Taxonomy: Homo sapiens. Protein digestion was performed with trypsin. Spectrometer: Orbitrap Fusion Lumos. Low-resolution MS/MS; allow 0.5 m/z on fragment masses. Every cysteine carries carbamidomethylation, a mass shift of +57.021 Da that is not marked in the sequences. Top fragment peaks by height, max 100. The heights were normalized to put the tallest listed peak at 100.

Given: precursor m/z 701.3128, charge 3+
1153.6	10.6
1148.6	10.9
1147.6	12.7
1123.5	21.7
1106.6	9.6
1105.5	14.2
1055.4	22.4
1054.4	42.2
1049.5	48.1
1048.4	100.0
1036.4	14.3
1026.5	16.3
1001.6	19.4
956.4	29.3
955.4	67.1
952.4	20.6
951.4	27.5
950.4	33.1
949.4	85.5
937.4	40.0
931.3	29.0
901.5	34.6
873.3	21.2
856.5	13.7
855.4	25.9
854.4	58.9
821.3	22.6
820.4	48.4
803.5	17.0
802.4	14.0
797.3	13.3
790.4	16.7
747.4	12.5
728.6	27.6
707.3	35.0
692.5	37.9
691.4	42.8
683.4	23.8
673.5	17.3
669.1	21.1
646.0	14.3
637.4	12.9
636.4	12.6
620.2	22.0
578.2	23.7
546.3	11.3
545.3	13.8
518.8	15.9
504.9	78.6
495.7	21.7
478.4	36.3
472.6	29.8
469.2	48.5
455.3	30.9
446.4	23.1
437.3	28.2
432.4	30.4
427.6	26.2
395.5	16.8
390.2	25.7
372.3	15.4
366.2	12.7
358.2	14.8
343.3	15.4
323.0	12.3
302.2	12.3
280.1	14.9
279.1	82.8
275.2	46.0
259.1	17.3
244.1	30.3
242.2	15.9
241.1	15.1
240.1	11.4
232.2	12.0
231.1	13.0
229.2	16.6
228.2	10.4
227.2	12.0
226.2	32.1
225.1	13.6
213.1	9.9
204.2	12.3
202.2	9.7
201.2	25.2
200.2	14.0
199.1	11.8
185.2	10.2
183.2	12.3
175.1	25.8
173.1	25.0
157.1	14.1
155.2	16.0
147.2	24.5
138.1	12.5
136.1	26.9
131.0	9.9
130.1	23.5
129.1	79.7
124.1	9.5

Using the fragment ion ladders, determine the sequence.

The 3+ precursor at m/z 701.3128 corresponds to a neutral mass of 2100.917 Da.

y ions, from the C-terminus, starting at water plus a proton (19.018):
y1 147.2: +128.2 = K/Q
y2 275.2: +128.0 = K/Q
y3 390.2: +115.0 = D
y5 620.2: +230.0 = a gap (could be D + D, or E + T, or M + V, in either order)
y6 691.4: +71.2 = A
y7 820.4: +129.0 = E
y8 949.4: +129.0 = E
y9 1048.4: +99.0 = V
y10 1147.6: +99.2 = V
From the final y ion to the full peptide (MH+): 954.3 = an unread stretch

b ladder (N-terminus first), start = proton (1.007):
b 578.2: +577.2 = an unread stretch
b 707.3: +129.1 = E
b 854.4: +147.1 = maybe F, or M(+15.99)
b 955.4: +101.0 = T
b 1054.4: +99.0 = V
b 1153.6: +99.2 = V

What the steps support is <gap 577.2>E<gap 147.1>TVVEEA<gap 230.0>D(K/Q)(K/Q); they leave the rest open.

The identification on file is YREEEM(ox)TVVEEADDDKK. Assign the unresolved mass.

577.2 = YREE (calculated 577.250)
147.1 = M(ox) (calculated 147.035)
230.0 = DD (calculated 230.054)
Total: 2100.916 Da calculated, 2100.917 Da from the precursor.

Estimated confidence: very high
Interpreted peaks:
m/z 129.1: y1-H2O
m/z 136.1: Imm-Y
m/z 147.2: y1
m/z 225.1: b3++
m/z 275.2: y2
m/z 390.2: y3
m/z 478.4: b7++
m/z 578.2: b4
m/z 620.2: y5
m/z 691.4: y6
m/z 707.3: b5
m/z 802.4: y7-H2O
m/z 820.4: y7
m/z 821.3: y7 isotope
m/z 854.4: b6
m/z 855.4: b6 isotope
m/z 937.4: b7-H2O
m/z 949.4: y8
m/z 950.4: y8 isotope
m/z 955.4: b7
m/z 956.4: b7 isotope
m/z 1036.4: b8-H2O
m/z 1048.4: y9
m/z 1049.5: y9 isotope
m/z 1054.4: b8
m/z 1055.4: b8 isotope
m/z 1147.6: y10
m/z 1148.6: y10 isotope
m/z 1153.6: b9